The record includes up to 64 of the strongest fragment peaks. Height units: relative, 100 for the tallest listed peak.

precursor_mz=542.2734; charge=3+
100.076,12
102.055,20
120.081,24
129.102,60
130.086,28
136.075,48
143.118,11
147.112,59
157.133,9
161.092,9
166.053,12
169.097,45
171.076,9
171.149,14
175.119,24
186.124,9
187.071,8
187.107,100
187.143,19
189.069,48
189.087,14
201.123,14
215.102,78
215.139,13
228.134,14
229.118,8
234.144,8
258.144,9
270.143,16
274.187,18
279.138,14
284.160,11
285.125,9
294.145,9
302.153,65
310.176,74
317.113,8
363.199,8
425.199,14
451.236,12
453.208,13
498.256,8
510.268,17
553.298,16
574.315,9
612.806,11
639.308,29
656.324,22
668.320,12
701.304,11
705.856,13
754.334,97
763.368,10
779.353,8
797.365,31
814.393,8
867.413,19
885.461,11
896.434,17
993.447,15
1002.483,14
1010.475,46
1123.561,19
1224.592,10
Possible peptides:
1) VDVSTLNVEDKDYK	confident
Modified residues: none | Elemental formula: C70H113N17O27 | Calculated mass: 1623.7992 Da | Precursor error: -0.5 ppm | Share of listed intensity explained: 55% | Bonds covered: 13 of 13 | Species: Homo sapiens | Observed mass: 1623.798 Da
Fragment ions: 102.055: imm(E), 129.102: y1-H2O, 130.086: y1-NH3, 136.075: imm(Y), 147.112: y1, 161.092: int(ST-CO), 171.076: int(ST-H2O), 187.107: a2, 187.143: int(TL-CO), 189.087: int(ST), 201.123: int(VE-CO), 215.102: b2, 215.139: int(TL), 228.134: int(LN), 229.118: int(VE), 310.176: y2, 425.199: y3, 553.298: y4, 612.806: y10²⁺, 656.324: y11²⁺, 668.320: y5, 705.856: y12²⁺, 763.368: y13²⁺, 779.353: y6-H2O, 797.365: y6, 896.434: y7, 993.447: y8-NH3, 1010.475: y8, 1123.561: y9

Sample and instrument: Species: Homo sapiens. Sample details: material: ejaculated spermatozoa. Acquired with HCD fragmentation.